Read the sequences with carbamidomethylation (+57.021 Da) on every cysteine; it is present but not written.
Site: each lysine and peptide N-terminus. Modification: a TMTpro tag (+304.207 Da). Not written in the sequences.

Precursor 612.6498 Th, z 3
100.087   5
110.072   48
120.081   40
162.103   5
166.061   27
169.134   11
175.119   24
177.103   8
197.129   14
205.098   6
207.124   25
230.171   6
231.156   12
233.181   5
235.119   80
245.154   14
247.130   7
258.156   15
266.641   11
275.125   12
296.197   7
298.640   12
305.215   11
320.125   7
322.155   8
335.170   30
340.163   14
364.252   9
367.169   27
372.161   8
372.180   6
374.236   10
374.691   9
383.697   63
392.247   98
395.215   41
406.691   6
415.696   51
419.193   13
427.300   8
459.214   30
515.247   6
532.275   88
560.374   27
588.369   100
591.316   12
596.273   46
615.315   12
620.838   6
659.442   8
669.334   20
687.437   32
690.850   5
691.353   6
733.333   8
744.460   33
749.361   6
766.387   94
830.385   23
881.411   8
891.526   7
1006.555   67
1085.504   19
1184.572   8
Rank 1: SPVVGFDPHHHM[Oxidation]R - 99%
PTMs: oxidation on M12 | Elemental formula: C75[13C]7H123N23[15N]2O21S | Theoretical neutral mass: 1834.9222 Da | Explained intensity: 90% | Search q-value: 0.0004 | Source protein: Transducin-like enhancer protein 4 (TLE4, Q04727) | Position in protein: 419-431 | Protein's organism: Homo sapiens | Order not shown by the fragments: P2-V3
Interpreted peaks: {"b3": 588.369, "b1": 392.247, "y6-CH4SO": 766.387, "y4-CH4SO": 532.275, "internal PH": 235.119, "b7": 1006.555, "y6-CH4SO++": 383.697, "y6++": 415.696, "imm(H)": 110.072, "y4": 596.273, "y3-CH4SO": 395.215, "imm(F)": 120.081, "b5": 744.460, "b4": 687.437, "y5-CH4SO++": 335.170, "y3": 459.214, "y5++": 367.169, "a3": 560.374, "internal PH-CO": 207.124, "y1": 175.119, "y6": 830.385, "y5-CH4SO": 669.334, "y9-CH4SO": 1085.504, "y2-CH4SO": 258.156, "internal PV": 197.129, "internal VGFD": 419.193, "internal HH": 275.125, "y4++": 298.640, "prec-CH4SO+++": 591.316, "internal PVVGFD": 615.315, "tag ion": 305.215, "y4-CH4SO++": 266.641, "internal PV-CO": 169.134, "a1": 364.252, "y10-CH4SO": 1184.572, "a4": 659.442, "y2": 322.155, "internal GF-CO": 177.103, "y7-CH4SO": 881.411, "y5": 733.333, "internal GFD": 320.125, "b6": 891.526, "internal HH-CO": 247.130, "internal PVV": 296.197, "internal PHH": 372.180, "b9++": 620.838, "internal GF": 205.098}

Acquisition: Organism: Homo sapiens. Conditions of this sample: material: cells; health: childhood B cell precursor acute lymphoblastic leukemia; extract: soluble protein after heat treatment; fraction: 55. Digestion protease: trypsin. Mass spectrometer: Q Exactive HF. Fragmentation method: HCD.